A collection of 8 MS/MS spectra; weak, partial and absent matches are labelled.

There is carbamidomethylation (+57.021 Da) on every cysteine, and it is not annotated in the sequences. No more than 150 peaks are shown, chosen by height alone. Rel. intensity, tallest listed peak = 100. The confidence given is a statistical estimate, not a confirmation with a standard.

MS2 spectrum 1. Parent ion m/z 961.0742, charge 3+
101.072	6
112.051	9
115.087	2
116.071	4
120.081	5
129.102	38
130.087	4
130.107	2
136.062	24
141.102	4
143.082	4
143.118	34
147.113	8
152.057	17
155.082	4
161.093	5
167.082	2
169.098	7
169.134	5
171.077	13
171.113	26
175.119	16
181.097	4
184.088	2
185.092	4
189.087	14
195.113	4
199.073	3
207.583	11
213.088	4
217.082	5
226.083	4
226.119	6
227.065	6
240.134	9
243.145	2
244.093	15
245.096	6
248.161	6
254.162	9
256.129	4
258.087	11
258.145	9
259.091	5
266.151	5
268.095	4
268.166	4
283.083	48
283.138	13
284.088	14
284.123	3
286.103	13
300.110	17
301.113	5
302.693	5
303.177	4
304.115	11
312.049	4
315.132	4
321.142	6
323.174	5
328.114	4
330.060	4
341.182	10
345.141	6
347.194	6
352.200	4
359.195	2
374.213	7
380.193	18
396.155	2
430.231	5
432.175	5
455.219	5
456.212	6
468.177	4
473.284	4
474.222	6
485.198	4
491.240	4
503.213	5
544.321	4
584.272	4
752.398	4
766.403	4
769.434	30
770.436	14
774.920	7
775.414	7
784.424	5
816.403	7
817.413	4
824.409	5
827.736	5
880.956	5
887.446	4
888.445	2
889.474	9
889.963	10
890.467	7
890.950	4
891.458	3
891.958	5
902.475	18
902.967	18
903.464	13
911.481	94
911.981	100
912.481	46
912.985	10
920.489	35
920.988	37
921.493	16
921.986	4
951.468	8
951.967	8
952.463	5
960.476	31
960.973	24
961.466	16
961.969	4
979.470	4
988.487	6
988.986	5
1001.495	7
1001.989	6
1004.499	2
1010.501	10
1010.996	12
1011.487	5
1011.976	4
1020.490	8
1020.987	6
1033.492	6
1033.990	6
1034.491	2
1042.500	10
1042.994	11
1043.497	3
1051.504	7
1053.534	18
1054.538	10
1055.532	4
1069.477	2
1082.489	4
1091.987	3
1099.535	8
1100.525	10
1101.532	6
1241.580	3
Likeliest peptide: AVSTDQPPANPM[+15.9949]FAT[+79.9663]S[+79.9663]NSSRPTTAEK, probability 10%; else AVSTDQPPANPM[+15.9949]FATS[+79.9663]NS[+79.9663]SRPTTAEK, probability 10%; else AVSTDQPPANPM[+15.9949]FATSNSS[+79.9663]RPTT[+79.9663]AEK, probability 10%; else AVSTDQPPANPM[+15.9949]FATS[+79.9663]NSSRPTT[+79.9663]AEK, probability 5%
The peaks do not settle the modification site.
Observed mass: 2880.201 Da
What each peak is under the best match: {"101.072": "Q immonium", "120.081": "F immonium", "129.102": "y1-H2O", "130.087": "y1-NH3", "130.107": "y1-H2O M+1", "143.118": "a2", "147.113": "y1", "171.113": "b2", "240.134": "b3-H2O", "258.145": "b3", "341.182": "b4-H2O", "347.194": "y3", "359.195": "b4", "430.231": "y4-H2O", "456.212": "b5-H2O", "474.222": "b5", "584.272": "b6-H2O", "889.474": "y8"}

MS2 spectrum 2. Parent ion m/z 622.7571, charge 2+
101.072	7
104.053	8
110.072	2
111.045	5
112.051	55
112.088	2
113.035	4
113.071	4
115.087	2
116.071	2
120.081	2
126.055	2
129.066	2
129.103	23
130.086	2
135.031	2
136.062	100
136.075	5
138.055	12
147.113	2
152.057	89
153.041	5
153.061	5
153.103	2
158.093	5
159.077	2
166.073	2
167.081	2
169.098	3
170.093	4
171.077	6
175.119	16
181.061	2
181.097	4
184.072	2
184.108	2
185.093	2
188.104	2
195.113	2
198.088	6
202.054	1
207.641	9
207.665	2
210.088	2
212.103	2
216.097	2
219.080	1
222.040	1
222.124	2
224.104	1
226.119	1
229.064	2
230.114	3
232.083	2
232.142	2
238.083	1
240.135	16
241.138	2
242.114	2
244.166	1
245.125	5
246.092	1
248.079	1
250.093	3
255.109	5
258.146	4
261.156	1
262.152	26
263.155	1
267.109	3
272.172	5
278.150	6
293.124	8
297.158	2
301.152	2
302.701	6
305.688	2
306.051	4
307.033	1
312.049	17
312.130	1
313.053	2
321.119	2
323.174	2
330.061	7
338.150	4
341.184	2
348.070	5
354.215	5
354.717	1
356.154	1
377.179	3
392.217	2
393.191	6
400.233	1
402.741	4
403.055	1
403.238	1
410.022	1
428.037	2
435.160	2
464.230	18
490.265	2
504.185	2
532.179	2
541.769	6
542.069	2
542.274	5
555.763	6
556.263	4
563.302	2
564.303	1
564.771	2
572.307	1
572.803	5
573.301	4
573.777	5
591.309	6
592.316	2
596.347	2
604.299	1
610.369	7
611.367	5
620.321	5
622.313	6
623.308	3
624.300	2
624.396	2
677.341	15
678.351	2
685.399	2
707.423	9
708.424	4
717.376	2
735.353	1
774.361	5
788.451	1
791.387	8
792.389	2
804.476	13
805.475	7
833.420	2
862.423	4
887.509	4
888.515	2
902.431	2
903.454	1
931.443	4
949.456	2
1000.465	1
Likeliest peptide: QS[+79.9663]SANGGVAMSR, probability 60%; else QSS[+79.9663]ANGGVAMSR, probability 35%
The peaks do not settle the modification site.
Observed mass: 1243.500 Da
What each peak is under the best match: {"101.072": "a1", "104.053": "M immonium", "112.088": "R-NH3 immonium", "158.093": "y1-NH3", "175.119": "y1", "198.088": "b2-H3PO4", "245.125": "y2-NH3", "262.152": "y2", "263.155": "y2 M+1", "356.154": "b4-H3PO4", "393.191": "y3", "464.230": "y4", "563.302": "y5", "564.303": "y5 M+1", "573.777": "precursor-H3PO4²⁺", "620.321": "y6", "677.341": "y7", "774.361": "y8-NH3", "791.387": "y8", "792.389": "y8 M+1", "862.423": "y9", "931.443": "y10-H2O", "949.456": "y10"}

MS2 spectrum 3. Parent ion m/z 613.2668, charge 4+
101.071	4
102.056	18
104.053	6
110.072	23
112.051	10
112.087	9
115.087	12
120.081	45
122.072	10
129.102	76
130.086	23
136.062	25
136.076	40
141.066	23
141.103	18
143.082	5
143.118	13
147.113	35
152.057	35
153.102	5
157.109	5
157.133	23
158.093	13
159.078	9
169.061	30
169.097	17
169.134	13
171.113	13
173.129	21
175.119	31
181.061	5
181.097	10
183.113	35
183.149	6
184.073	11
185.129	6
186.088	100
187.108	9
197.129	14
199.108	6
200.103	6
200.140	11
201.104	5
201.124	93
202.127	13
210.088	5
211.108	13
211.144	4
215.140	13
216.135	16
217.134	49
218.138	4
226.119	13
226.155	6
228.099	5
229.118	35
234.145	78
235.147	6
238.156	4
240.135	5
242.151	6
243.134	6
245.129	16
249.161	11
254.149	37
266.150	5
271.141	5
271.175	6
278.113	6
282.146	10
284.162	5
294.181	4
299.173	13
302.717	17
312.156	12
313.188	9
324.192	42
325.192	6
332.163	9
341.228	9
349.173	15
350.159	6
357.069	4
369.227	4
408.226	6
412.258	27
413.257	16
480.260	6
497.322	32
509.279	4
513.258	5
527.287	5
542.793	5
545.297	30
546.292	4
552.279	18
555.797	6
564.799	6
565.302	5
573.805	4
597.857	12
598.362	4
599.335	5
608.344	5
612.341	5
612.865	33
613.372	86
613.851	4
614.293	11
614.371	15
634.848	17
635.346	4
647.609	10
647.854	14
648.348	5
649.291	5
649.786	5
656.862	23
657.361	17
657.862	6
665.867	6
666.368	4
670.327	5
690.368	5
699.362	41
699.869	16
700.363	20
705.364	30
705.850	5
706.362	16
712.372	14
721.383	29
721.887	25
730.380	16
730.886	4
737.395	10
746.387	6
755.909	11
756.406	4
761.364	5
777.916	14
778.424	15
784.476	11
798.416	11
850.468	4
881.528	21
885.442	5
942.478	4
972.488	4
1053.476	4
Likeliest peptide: EVLAPFS[+79.9663]M[+15.9949]S[+79.9663]HTNGRTTPVDSK, probability 25%; else EVLAPFS[+79.9663]M[+15.9949]SHT[+79.9663]NGRTTPVDSK, probability 15%; else EVLAPFS[+79.9663]M[+15.9949]SHTNGRTT[+79.9663]PVDSK, probability 10%; else EVLAPFSM[+15.9949]S[+79.9663]HT[+79.9663]NGRTTPVDSK, probability 10%
The peaks do not settle the modification site.
Observed mass: 2449.038 Da
What each peak is under the best match: {"102.056": "a1", "104.053": "M immonium", "110.072": "H immonium", "112.087": "R-NH3 immonium", "120.081": "F immonium", "129.102": "y1-H2O", "130.086": "y1-NH3", "147.113": "y1", "201.124": "a2", "202.127": "a2 M+1", "211.108": "b2-H2O", "216.135": "y2-H2O", "229.118": "b2", "234.145": "y2", "235.147": "y2 M+1", "312.156": "int PVD", "324.192": "b3-H2O", "325.192": "b3-H2O M+1", "349.173": "y3", "527.287": "y5-H2O", "545.297": "y5"}

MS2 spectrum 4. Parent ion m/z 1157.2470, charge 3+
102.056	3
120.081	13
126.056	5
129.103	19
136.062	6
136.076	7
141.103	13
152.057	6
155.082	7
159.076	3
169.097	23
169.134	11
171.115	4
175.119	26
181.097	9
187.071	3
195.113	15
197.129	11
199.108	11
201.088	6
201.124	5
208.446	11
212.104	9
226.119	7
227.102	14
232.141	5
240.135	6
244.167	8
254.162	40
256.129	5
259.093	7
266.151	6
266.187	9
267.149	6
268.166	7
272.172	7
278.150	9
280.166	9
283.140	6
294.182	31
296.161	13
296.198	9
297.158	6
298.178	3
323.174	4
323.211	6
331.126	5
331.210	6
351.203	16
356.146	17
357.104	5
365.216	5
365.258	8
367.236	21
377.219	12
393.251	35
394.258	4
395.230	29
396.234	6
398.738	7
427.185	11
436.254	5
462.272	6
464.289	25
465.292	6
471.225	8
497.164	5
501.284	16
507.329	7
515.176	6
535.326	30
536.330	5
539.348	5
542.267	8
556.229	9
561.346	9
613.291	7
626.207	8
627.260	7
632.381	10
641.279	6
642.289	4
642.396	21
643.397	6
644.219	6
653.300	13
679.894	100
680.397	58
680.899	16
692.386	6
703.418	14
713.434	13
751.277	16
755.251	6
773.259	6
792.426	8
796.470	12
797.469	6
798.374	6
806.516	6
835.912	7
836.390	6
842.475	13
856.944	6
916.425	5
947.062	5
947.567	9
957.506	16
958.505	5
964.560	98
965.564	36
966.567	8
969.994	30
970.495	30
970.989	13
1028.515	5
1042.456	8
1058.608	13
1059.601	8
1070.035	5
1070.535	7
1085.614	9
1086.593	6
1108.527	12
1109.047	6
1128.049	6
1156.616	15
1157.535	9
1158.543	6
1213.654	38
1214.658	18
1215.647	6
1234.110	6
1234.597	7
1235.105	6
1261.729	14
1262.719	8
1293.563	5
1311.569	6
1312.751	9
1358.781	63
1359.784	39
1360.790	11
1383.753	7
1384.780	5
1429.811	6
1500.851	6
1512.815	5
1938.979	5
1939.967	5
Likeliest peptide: RPSS[+79.9663]ENPPS[+79.9663]PTVPAPPVVAAPPTVPAPVVPASAR, probability 45%; else RPS[+79.9663]SENPPS[+79.9663]PTVPAPPVVAAPPTVPAPVVPASAR, probability 40%
The peaks do not settle the modification site.
Observed mass: 3468.719 Da
What each peak is under the best match: {"102.056": "E immonium", "175.119": "y1", "240.135": "int AAP", "254.162": "b2", "256.129": "int PAS", "266.151": "int PAP", "268.166": "int VPA", "278.150": "int PPT-H2O", "280.166": "int PTV-H2O", "294.182": "int PPV", "296.161": "int PPT", "296.198": "int PVV", "298.178": "int PTV", "365.216": "int VPAP", "367.236": "int PVVA", "393.251": "int PPVV", "394.258": "int PPVV M+1", "395.230": "int PTVP", "396.234": "int PTVP M+1", "398.738": "y8²⁺", "462.272": "int PAPPV", "464.289": "int PPVVA", "465.292": "int PPVVA M+1", "501.284": "y5", "535.326": "int PPVVAA", "536.330": "int PPVVAA M+1", "556.229": "b10-H3PO4²⁺", "653.300": "b6-H3PO4", "679.894": "y14²⁺", "680.397": "y14²⁺ M+1", "680.899": "y14²⁺ M+2", "751.277": "b6", "796.470": "y8", "797.469": "y8 M+1", "947.062": "y20²⁺", "947.567": "y20²⁺ M+1", "964.560": "y10", "965.564": "y10 M+1", "966.567": "y10 M+2", "1261.729": "y13", "1311.569": "b12-H3PO4", "1358.781": "y14", "1359.784": "y14 M+1", "1360.790": "y14 M+2", "1429.811": "y15", "1500.851": "y16"}

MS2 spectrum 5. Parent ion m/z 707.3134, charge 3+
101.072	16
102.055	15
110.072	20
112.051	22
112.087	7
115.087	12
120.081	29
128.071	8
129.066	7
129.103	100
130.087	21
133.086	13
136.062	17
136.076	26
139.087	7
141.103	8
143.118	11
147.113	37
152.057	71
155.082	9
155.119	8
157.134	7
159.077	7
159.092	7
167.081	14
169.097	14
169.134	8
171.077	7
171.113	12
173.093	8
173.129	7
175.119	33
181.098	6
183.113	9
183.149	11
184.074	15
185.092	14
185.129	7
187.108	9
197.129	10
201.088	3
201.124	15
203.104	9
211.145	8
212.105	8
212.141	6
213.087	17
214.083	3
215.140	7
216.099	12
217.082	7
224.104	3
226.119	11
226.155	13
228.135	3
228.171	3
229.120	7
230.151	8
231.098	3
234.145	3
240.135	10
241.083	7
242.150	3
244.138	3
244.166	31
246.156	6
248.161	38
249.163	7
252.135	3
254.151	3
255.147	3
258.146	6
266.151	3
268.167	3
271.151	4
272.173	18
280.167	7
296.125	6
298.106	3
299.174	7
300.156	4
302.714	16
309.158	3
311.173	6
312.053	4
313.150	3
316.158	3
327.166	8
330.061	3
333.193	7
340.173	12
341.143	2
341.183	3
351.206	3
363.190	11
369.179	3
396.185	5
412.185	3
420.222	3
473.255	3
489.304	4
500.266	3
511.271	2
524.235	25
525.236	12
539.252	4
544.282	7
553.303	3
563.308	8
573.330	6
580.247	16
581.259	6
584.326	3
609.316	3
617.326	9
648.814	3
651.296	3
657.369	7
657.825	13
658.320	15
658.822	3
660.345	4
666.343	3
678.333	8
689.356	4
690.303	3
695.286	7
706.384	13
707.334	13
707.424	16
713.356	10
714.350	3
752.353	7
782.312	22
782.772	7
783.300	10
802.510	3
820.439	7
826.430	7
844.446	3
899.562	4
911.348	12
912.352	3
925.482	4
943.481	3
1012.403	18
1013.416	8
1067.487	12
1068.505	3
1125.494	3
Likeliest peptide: SGSIS[+79.9663]LGELALTESDCSSAR, probability 40%; else S[+79.9663]GSISLGELALTESDCSSAR, probability 30%; else SGS[+79.9663]ISLGELALTESDCSSAR, probability 20%
The peaks do not settle the modification site.
Observed mass: 2118.918 Da
What each peak is under the best match: {"102.055": "E immonium", "112.087": "R-NH3 immonium", "175.119": "y1", "214.083": "b3-H2O", "246.156": "y2", "316.158": "y3-NH3", "327.166": "b4-H2O", "333.193": "y3", "420.222": "y4", "580.247": "y5", "695.286": "y6", "713.356": "b8-H3PO4", "782.312": "y7", "826.430": "b9-H3PO4", "911.348": "y8", "912.352": "y8 M+1", "1012.403": "y9", "1125.494": "y10"}

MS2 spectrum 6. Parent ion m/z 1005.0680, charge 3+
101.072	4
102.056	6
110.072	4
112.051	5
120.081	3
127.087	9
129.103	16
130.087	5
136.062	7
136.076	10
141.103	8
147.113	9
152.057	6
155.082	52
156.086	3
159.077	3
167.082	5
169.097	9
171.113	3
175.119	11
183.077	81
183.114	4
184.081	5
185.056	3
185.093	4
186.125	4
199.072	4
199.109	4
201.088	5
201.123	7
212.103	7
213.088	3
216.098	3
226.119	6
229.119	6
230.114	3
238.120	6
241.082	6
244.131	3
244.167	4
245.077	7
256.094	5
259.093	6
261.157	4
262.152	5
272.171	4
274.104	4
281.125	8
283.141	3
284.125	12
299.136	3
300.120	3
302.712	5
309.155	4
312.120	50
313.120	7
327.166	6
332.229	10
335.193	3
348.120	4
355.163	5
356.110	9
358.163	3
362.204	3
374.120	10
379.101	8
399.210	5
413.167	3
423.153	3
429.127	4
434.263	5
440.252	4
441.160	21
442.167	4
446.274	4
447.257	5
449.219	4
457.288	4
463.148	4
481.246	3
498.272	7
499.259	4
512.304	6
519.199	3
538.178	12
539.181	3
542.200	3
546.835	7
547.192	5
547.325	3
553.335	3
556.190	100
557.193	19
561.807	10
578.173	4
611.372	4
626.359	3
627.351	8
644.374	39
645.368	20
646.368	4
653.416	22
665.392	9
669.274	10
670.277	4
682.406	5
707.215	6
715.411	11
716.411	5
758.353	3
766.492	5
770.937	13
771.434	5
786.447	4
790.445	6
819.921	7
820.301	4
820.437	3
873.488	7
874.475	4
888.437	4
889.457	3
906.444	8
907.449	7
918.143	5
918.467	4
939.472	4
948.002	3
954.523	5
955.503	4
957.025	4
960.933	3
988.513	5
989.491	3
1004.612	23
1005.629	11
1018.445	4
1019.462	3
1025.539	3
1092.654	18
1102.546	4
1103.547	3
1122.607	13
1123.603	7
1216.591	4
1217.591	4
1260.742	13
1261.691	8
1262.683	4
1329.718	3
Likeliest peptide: [+42.0106]-S[+79.9663]AEEDLIDYS[+79.9663]DDELNNDSAAPTNGKK, probability 85%; else [+42.0106]-S[+79.9663]AEEDLIDY[+79.9663]SDDELNNDSAAPTNGKK, probability 15%
The peaks do not settle the modification site.
Mass error: +0.8 ppm; Matched intensity: 43%; Observed mass: 3012.182 Da
What each peak is under the best match: {"102.056": "E immonium", "129.103": "y1-H2O", "130.087": "y1-NH3", "136.076": "Y immonium", "147.113": "y1", "183.077": "b2-H3PO4", "184.081": "b2-H3PO4 M+1", "212.103": "int SAA-H2O", "230.114": "int SAA", "256.094": "int DSA-H2O", "274.104": "int DSA", "312.120": "b3-H3PO4", "313.120": "b3-H3PO4 M+1", "327.166": "int SAAP", "332.229": "y3", "356.110": "int EED-H2O", "358.163": "int EDL", "374.120": "int EED", "441.160": "b4-H3PO4", "442.167": "b4-H3PO4 M+1", "446.274": "y4", "547.325": "y5", "556.190": "b5-H3PO4", "557.193": "b5-H3PO4 M+1", "626.359": "y6-H2O", "627.351": "y6-NH3", "644.374": "y6", "669.274": "b6-H3PO4", "670.277": "b6-H3PO4 M+1", "715.411": "y7", "716.411": "y7 M+1", "786.447": "y8", "873.488": "y9", "960.933": "y18-H3PO4²⁺", "988.513": "y10", "1018.445": "y19-H3PO4²⁺", "1102.546": "y11", "1103.547": "y11 M+1", "1216.591": "y12", "1217.591": "y12 M+1"}

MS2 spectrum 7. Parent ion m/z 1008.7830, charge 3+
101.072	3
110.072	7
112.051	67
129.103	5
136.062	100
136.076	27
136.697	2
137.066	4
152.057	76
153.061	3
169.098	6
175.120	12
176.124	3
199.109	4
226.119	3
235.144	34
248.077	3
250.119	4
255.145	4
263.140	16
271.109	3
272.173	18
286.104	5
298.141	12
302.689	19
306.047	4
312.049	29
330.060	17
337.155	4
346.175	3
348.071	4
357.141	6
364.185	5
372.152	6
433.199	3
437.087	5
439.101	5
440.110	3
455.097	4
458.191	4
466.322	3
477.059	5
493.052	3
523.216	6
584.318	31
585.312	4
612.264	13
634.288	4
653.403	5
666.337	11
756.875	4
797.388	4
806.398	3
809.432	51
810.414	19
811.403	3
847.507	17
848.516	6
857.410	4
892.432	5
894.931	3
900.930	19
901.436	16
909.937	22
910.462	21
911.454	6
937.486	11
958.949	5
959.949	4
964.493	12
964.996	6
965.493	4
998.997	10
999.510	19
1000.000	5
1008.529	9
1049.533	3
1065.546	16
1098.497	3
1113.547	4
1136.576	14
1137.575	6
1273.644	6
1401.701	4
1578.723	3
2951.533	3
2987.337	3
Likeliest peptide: YVTSNS[+79.9663]PTS[+79.9663]PTTVQQHAQQPQPSQPR, probability 80%; else YVTS[+79.9663]NSPTS[+79.9663]PTTVQQHAQQPQPSQPR, probability 15%
The peaks do not settle the modification site.
Observed mass: 3023.327 Da
What each peak is under the best match: {"101.072": "Q immonium", "110.072": "H immonium", "136.076": "Y immonium", "175.120": "y1", "176.124": "y1 M+1", "235.144": "a2", "255.145": "y2-NH3", "263.140": "b2", "272.173": "y2", "346.175": "b3-H2O", "364.185": "b3", "584.318": "y5", "634.288": "b6-H3PO4", "756.875": "y13-NH3²⁺", "806.398": "y14-NH3²⁺", "809.432": "y7", "937.486": "y8", "964.493": "y17²⁺", "964.996": "y17²⁺ M+1", "965.493": "y17²⁺ M+2", "998.997": "y18-H3PO4²⁺", "1049.533": "y19-H3PO4²⁺", "1065.546": "y9", "1136.576": "y10", "1137.575": "y10 M+1", "1273.644": "y11", "1401.701": "y12"}

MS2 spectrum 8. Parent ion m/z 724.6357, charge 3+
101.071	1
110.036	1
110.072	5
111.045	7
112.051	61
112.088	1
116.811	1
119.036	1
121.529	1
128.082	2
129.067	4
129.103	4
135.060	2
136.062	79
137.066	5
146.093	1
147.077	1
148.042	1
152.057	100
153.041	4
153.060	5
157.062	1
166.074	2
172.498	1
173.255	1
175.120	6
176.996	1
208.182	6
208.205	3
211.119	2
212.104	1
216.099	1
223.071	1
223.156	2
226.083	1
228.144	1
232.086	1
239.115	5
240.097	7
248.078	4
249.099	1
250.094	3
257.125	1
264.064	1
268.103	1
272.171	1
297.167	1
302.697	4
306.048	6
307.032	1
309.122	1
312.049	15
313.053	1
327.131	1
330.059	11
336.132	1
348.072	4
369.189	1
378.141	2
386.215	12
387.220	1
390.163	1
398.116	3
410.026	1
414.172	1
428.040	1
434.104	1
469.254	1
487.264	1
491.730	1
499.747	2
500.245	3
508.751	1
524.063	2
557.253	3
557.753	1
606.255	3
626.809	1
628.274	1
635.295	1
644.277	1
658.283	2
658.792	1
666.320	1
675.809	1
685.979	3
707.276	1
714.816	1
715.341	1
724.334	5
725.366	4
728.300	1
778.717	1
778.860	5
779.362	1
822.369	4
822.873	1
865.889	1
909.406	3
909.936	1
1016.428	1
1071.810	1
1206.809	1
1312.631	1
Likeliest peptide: QQSSSGAISDDNSGRDT[+79.9663]PNR, probability 70%; else QQSSSGAISDDNS[+79.9663]GRDTPNR, probability 20%
The peaks do not settle the modification site.
Observed mass: 2170.885 Da
What each peak is under the best match: {"101.071": "a1", "112.088": "R-NH3 immonium", "175.120": "y1", "239.115": "b2-H2O", "240.097": "b2-NH3", "257.125": "b2", "327.131": "b3-NH3", "369.189": "y3-NH3", "386.215": "y3", "387.220": "y3 M+1", "469.254": "y4-H3PO4", "499.747": "y9-H3PO4²⁺", "557.253": "y10-H3PO4²⁺", "557.753": "y10-H3PO4²⁺ M+1", "606.255": "y10²⁺", "628.274": "b7-H2O", "658.283": "y12-H3PO4²⁺", "707.276": "y12²⁺", "714.816": "y13-H3PO4²⁺", "778.860": "y15-H3PO4²⁺", "779.362": "y15-H3PO4²⁺ M+1", "822.369": "y16-H3PO4²⁺", "822.873": "y16-H3PO4²⁺ M+1", "865.889": "y17-H3PO4²⁺", "909.406": "y18-H3PO4²⁺"}

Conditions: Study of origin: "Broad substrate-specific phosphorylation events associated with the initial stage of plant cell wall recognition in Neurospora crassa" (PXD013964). Species of origin: Neurospora crassa. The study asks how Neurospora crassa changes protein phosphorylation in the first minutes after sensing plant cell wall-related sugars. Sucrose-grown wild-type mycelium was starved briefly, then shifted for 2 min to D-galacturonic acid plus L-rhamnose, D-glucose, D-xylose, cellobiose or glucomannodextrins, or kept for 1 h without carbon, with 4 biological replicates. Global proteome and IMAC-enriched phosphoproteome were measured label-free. Enzyme used for proteolysis: trypsin. Measurements were performed with Q Exactive as the instrument.